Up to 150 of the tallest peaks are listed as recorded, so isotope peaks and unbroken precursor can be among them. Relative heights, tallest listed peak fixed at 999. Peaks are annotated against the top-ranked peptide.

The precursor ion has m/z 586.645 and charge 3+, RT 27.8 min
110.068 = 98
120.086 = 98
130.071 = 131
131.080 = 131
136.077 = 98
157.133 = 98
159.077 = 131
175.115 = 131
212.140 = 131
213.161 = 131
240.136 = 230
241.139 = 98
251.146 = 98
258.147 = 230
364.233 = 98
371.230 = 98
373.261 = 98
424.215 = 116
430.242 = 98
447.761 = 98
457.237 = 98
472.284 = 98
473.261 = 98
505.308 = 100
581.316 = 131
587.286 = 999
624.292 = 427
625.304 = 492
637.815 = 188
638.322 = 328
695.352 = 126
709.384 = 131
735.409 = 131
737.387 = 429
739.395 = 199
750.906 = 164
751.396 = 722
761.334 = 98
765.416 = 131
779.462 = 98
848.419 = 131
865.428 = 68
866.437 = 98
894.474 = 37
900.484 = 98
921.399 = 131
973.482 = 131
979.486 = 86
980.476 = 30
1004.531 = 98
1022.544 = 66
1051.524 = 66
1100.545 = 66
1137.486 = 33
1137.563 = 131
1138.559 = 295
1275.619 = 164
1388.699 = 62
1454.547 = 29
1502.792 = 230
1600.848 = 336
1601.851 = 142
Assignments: 624.292 (y5), 737.387 (y6 +L), 865.428 (y7 +Q), 979.486 (y8 +N), 1137.563 (y10 +SA), 637.815 (y11++ +H), 750.906 (y13++ +LI), 159.077 (b2 +GT), 258.147 (b3 +V), 371.230 (b4 +L), 848.419 (y7-NH3), 424.215 (y7-H2O++), 240.136 (b3-H2O), 1004.531 (b10-NH3), 131.080 (a2), 364.233 (internal LIH), 136.077 (imm Y)
Candidates, best first: {"GTVLIHSANQLENYAK": "99%"}
Molecular formula: C77H124N22O25 | Explained intensity: 28% | Bonds covered: 9 of 15 | Taxon: Actinidia chinensis | Observed mass: 1756.913 Da | Order not fixed by the main ion series: G1-T2, S7-A8, E12-K16

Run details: The sample under study is from Actinidia chinensis. Recorded for this sample: material: extracellular vesicles from pollen; treatment: germinated pollen; medium: germination medium (10% sucrose, boric acid, calcium nitrate). The sample was digested using trypsin. Instrument of acquisition: TripleTOF 6600.